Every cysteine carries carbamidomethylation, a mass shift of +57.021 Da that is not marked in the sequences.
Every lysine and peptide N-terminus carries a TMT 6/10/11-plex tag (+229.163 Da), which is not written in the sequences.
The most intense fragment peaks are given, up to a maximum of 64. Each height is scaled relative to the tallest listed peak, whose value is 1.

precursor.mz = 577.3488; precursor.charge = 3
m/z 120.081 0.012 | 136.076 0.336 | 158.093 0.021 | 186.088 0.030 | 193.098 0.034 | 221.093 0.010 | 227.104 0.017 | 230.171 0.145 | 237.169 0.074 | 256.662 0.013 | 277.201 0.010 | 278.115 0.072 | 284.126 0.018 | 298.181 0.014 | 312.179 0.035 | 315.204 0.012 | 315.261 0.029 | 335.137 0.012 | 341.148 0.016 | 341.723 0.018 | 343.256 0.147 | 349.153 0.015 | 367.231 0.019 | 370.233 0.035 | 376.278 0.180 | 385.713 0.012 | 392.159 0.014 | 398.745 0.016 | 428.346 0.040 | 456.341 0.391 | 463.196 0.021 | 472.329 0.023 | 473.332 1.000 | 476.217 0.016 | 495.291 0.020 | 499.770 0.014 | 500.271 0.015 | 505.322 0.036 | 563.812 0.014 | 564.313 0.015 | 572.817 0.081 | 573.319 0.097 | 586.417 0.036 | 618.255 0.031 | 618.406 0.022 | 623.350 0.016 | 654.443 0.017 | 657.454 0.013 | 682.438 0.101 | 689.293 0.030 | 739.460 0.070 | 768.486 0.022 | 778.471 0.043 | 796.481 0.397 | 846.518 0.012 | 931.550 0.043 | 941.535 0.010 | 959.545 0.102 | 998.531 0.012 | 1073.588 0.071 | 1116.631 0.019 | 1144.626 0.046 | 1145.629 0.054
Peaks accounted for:
m/z 376.278: y1 +K
m/z 473.332: y2 +P
m/z 237.169: y2²⁺
m/z 586.417: y3 +I
m/z 657.454: y4 +A
m/z 343.256: b1 +L
m/z 456.341: b2 +I
m/z 682.438: b4 +PE
m/z 739.460: b5 +G
m/z 796.481: b6 +G
m/z 959.545: b7 +Y
m/z 1073.588: b8 +N
m/z 1144.626: b9 +A
m/z 778.471: b6-H2O
m/z 941.535: b7-H2O
m/z 315.261: a1
m/z 428.346: a2
m/z 654.443: a4
m/z 768.486: a6
m/z 931.550: a7
m/z 1116.631: a9
m/z 158.093: internal NA-CO
m/z 186.088: internal NA
m/z 193.098: internal GY-CO
m/z 221.093: internal GY
m/z 227.104: internal PE
m/z 278.115: internal YN
m/z 284.126: internal PEG
m/z 335.137: internal GYN
m/z 341.148: internal PEGG
m/z 349.153: internal YNA
m/z 392.159: internal GGYN
m/z 618.255: internal PEGGYN
m/z 136.076: immonium Y
m/z 230.171: tag ion
m/z 1145.629: b9 iso1
Candidates, best first: {"LIPEGGYNAIPK": 0.99}
Explained intensity: 85% | Bond coverage: 10 of 11 | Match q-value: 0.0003 | Order not shown by the fragments: P3-E4

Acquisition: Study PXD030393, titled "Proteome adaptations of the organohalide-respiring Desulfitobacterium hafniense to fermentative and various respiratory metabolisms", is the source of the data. Organism(s): Desulfitobacterium hafniense DCB-2. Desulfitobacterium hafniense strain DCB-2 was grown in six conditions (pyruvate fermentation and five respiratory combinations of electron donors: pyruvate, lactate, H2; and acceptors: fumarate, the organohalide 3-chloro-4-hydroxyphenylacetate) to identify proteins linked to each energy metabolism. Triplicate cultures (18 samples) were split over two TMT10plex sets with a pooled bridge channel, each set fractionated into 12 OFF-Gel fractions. enzyme=trypsin. Acquired on Orbitrap Fusion Lumos with HCD.